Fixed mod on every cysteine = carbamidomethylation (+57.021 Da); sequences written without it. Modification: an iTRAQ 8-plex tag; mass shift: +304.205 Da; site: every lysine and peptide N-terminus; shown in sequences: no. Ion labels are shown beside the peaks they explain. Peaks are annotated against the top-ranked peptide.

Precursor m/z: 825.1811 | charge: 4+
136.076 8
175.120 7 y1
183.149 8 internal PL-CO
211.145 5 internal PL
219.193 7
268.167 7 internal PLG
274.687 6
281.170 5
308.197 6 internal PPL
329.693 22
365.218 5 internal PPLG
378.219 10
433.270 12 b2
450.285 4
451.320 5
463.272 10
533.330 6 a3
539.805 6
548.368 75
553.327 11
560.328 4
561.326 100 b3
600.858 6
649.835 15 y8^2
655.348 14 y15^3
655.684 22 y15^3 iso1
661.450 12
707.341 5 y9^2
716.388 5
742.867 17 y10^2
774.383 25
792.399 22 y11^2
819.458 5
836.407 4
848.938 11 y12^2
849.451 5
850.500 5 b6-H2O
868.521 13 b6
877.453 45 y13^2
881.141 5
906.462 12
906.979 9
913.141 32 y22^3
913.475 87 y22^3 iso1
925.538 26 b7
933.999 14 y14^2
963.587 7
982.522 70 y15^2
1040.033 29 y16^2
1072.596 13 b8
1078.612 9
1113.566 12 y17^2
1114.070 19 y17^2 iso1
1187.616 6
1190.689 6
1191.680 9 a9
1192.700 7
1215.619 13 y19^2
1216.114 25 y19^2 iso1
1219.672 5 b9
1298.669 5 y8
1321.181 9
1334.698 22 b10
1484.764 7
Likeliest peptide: GAQPPLGFFDPLGLVADGDQEKFDR - 99%
Formula: C136[13C]14H229N37[15N]2O44 | Precursor error: -10.2 ppm | Share of listed intensity explained: 69% | Precursor neutral mass: 3296.695 Da | Termini: one end was not made by the enzyme | Order not shown by the fragments: G1-A2, P4-L6, G18-D24

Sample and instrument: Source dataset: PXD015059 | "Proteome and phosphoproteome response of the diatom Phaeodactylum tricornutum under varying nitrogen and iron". The sample is from Phaeodactylum tricornutum. Recorded for this sample: material: cells. Protein cleavage by trypsin. Mass spectrometer: LTQ Orbitrap Velos.